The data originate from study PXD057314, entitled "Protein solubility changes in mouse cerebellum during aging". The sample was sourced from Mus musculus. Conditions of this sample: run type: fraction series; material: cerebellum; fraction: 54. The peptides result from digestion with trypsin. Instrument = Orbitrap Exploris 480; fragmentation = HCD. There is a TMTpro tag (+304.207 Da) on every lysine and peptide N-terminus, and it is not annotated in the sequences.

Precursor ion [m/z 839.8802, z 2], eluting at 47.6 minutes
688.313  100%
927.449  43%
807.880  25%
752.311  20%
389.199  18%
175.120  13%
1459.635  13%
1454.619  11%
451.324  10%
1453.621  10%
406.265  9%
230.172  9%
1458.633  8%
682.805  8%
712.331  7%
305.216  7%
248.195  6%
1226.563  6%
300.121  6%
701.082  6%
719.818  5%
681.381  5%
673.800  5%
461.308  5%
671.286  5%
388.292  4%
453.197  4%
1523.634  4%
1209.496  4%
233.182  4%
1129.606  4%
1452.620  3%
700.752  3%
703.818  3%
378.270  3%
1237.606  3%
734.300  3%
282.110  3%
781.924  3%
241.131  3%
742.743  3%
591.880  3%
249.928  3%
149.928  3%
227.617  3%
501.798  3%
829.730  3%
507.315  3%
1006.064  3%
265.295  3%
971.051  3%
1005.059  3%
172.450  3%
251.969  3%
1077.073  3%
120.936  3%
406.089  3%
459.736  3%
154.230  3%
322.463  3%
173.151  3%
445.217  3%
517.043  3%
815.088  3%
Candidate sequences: {"TTSSMDPSDM(+15.99)MR": 0.50, "TTSSMDPSDMM(+15.99)R": 0.45}
The site of the modification is ambiguous.
Protein's organism: Mus musculus
Ions assigned (first sequence): y1 +R = 175.120 | y3 +M(+15.99)M = 453.197 | y6 +PSD = 752.311 | b1 +T = 406.265 | b2 +T = 507.315 | b4 +SS = 681.381 | b6 +MD = 927.449 | b9 +PSD = 1226.563 | y3-CH4SO = 389.199 | y6-CH4SO = 688.313 | y6-H2O = 734.300 | y11-CH4SO = 1209.496 | a1 = 378.270 | precursor-CH4SO++ = 807.880 | int DPS-H2O = 282.110 | int DPS = 300.121 | cleaved tag = 305.216